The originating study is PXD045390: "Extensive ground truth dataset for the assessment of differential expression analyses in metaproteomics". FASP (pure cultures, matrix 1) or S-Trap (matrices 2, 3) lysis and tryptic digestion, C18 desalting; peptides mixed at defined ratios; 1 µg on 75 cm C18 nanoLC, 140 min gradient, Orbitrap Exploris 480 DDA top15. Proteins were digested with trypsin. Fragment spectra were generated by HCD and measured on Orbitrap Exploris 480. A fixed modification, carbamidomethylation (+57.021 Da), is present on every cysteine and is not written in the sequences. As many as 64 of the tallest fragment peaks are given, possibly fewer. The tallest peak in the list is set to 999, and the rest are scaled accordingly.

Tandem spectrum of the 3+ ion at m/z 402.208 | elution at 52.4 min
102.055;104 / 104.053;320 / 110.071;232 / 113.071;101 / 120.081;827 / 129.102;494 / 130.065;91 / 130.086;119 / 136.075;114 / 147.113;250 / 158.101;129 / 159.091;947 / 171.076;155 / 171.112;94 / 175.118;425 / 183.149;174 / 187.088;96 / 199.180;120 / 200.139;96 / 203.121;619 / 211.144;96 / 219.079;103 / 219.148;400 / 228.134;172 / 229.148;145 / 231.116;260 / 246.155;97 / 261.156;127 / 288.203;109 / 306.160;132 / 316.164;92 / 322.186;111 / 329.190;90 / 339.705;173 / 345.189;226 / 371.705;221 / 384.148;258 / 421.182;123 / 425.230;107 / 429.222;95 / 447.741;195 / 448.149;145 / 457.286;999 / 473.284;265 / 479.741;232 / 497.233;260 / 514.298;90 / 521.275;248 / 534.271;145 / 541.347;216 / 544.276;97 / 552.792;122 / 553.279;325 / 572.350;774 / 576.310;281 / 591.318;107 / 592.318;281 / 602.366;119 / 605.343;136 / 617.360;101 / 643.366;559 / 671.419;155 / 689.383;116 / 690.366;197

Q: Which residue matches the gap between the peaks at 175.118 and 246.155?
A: It works out to 71.037, which fits alanine (A) (residue mass 71.037).

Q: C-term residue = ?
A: That is arginine (R).

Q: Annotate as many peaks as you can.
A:
m/z 120.08: imm. F
m/z 175.12: y1+
m/z 219.15: a2+
m/z 553.28: y9++
m/z 104.05: imm. M
m/z 521.28: y9-CH4SO++
m/z 110.07: imm. H
m/z 479.74: y8++
m/z 371.71: y6++
m/z 541.35: y5-CH4SO+
m/z 447.74: y8-CH4SO++
m/z 339.71: y6-CH4SO++
m/z 605.34: y5+
m/z 246.16: y2+
m/z 544.28: y9-H2O++
m/z 429.22: y7++

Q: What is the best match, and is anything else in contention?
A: VFTDHM(ox)VLAR
Estimated confidence: confident
Close rivals: none found

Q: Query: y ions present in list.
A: y1, y2, y5, y6, y7, y8 and y9.

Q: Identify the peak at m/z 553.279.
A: Identity of m/z 553.279: y9++ - the last 9 residues (FTDHMVLAR), charge 2+.